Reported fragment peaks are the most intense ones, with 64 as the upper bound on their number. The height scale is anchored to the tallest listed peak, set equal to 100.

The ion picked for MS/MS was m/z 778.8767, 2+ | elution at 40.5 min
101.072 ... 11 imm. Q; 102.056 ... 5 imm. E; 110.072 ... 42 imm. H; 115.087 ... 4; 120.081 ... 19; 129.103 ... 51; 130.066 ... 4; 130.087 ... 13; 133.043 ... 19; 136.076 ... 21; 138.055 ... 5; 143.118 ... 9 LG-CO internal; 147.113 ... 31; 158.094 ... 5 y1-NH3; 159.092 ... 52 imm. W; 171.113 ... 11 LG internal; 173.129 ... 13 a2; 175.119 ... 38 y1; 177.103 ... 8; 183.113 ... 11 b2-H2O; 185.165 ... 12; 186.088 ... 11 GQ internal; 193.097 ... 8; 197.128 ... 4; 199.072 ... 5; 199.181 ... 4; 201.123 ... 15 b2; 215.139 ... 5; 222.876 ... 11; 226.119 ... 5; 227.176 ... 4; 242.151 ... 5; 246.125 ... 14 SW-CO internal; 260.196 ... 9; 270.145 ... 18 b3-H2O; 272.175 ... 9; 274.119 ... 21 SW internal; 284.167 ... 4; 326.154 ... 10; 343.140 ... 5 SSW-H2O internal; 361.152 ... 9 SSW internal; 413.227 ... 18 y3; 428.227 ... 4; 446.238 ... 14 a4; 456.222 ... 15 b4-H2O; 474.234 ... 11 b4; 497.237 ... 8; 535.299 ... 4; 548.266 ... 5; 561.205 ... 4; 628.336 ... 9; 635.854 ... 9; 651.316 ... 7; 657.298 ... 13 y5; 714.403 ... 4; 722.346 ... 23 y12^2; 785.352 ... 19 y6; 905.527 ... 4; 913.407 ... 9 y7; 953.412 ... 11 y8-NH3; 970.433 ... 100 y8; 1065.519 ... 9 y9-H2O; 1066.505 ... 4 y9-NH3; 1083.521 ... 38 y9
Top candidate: LSSWLGQQEDTHR
Probability correct: 99%
Modifications: none; Formula: C66H101N21O23; Error: +0.6 ppm; Intensity explained: 63%; Bond coverage: 9 of 12; Protein: Patatin-like phospholipase domain-containing protein 7 (PNPLA7, Q6ZV29); Position in protein: 785-797; Taxon: Homo sapiens; Neutral mass: 1555.739 Da; Residues the ladder does not order: S3-W4, E9-D10, T11-H12

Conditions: This sample is of Homo sapiens origin. Sample conditions: material: liver tissue; method: LC-MS/MS, Q Exactive HF. Proteolytic enzyme: trypsin. Fragmentation method: HCD.